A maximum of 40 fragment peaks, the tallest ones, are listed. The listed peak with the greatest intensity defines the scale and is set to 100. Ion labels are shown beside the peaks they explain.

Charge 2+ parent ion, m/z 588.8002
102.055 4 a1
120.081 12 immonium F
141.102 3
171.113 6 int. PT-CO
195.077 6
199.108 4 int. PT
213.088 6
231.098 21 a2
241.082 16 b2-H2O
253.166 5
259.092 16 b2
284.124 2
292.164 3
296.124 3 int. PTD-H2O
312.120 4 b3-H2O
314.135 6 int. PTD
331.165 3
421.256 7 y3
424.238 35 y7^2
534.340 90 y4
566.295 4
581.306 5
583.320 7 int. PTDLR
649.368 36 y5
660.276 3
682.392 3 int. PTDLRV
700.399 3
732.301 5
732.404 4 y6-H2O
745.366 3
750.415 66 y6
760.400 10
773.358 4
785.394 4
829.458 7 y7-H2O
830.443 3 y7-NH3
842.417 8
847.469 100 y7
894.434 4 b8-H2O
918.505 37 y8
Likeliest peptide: EEAPTDLRVF, confident
Elemental formula: C52H81N13O18 | Monoisotopic mass: 1175.5823 Da | Precursor error: +3.1 ppm | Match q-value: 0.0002 | Neutral mass: 1175.586 Da

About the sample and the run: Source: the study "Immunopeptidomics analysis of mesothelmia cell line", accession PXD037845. The sample comes from Homo sapiens. No protease step here; the peptides were measured undigested. Acquired on Orbitrap Fusion.